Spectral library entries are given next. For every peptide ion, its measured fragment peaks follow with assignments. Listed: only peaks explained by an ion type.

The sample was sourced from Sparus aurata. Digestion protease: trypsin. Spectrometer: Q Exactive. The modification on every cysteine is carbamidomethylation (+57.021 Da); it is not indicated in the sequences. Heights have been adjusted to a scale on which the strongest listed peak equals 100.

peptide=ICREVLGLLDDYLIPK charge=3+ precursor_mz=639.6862
136.075	35	imm(Y)
143.117	8	int. LG-CO
147.112	21	y1
171.111	7	int. LG
199.179	9	int. LL-CO
201.122	8	int. EV-CO
226.153	13	y2-H2O
227.174	6	int. LL
229.116	6	int. EV
244.164	100	y2
251.100	5	int. DY-CO
277.152	4	int. YL
279.095	8	int. DY
284.195	4	int. LGL
344.143	10	int. LDD
357.247	12	y3
392.178	12	int. DYL
394.121	33	int. DDY
414.720	4	b7^2+
470.330	4	y4
507.205	42	int. LDDY
531.265	5	a4
545.245	4	int. CREV
559.261	11	b4
630.333	12	a5
633.391	7	y5
658.329	25	b5
715.349	15	b12-H2O^2+
743.416	7	a6
748.418	10	y6
771.412	15	b6
800.437	11	a7
828.432	74	b7
863.443	29	y7
913.521	28	a8
941.516	54	b8
976.528	15	y8
1146.627	4	y10
1284.651	8	b11
Estimated confidence: 99%

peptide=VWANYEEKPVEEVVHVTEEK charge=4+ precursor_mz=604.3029
169.132	30	int. PV-CO
173.127	22	int. VT-CO
186.086	51	int. AN
197.127	27	int. PV
201.122	37	int. VT
229.117	27	int. VE
230.128	24	int. WA-CO
237.133	20	int. VH
258.122	21	int. WA
258.143	61	y2-H2O
258.158	91	a2
276.154	46	y2
286.153	63	b2
293.111	22	int. YE
349.148	19	int. ANY
371.687	36	y6^2+
387.185	16	y3-H2O
421.221	18	y7^2+
455.211	18	int. PVEE
506.243	54	y4
648.653	20	y16^3+
649.325	25	y11^2+
697.856	89	y12^2+
710.346	38	y18^3+
742.368	100	y6
761.903	23	y13^2+
826.423	25	y14^2+
841.438	51	y7
881.940	20	y15-H2O^2+
890.948	19	y15^2+
891.445	23	y15^2+ iso1
940.507	19	y8
972.476	30	y16^2+
1029.499	19	y17^2+
1069.547	18	y9
1198.589	30	y10
1394.708	64	y12
Estimated confidence: 99%